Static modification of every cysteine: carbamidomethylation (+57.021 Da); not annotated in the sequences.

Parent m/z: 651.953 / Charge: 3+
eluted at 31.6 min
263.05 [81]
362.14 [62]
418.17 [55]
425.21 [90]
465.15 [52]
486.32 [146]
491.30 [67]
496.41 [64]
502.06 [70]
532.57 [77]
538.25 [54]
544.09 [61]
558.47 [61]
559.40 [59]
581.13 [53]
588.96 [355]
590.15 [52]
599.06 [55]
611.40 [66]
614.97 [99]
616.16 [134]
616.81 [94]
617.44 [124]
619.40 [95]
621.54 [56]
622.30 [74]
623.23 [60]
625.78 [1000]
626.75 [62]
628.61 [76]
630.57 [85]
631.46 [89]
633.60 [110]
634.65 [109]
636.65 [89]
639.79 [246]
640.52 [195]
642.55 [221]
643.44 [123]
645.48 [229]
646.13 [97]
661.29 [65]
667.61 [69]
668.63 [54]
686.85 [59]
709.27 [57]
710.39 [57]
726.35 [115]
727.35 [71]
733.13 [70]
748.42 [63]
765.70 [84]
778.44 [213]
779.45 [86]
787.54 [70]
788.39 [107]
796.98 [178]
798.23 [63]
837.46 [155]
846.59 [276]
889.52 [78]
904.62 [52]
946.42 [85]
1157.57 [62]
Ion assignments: 588.96 (y10 2+), 846.59 (y15 2+), 778.44 (b7), 796.98 (y14 2+), 837.46 (y15-H2O 2+), 726.35 (y6), 614.97 (b11 2+), 646.13 (precursor-H2O 3+), 425.21 (y3), 779.45 (b7 iso1), 946.42 (y8), 765.70 (b14 2+), 263.05 (b2), 889.52 (y7), 622.30 (b5), 491.30 (b4), 661.29 (b6-H2O), 362.14 (b3), 538.25 (y9 2+), 904.62 (b16 2+)
Top hit: DFVEMGVTEGYTEADYK [0.99]
Modified residues: none
Molecular formula: C86H124N18O32S
Monoisotopic mass: 1952.8350 Da
Bond coverage: 11 of 16
Protein match: CRISPR-associated protein (B2M23_03890, A0AAC9QSA5)
Location: 191-207
Organism: Eubacterium limosum
Order not shown by the fragments: D1-F2, G6-V7, T12-A14, D15-Y16

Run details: Sample origin: Eubacterium limosum. The study asks which enzymes let the human gut acetogen Eubacterium limosum demethylate proline betaine to N-methyl proline. Cells grown on defined medium with proline betaine were profiled by proteomics, and the proteomes were compared with lactate-grown cells to find the proline betaine:tetrahydrofolate methyltransferase system. Sample conditions: strain: ATCC 8486; material: cells; medium: defined medium with 50 mM proline betaine; treatment: growth substrate proline betaine. Proteins were cut into peptides with trypsin. Measurements were performed with Orbitrap Fusion as the instrument. Fragment masses are of low resolution, good to about 0.5 m/z.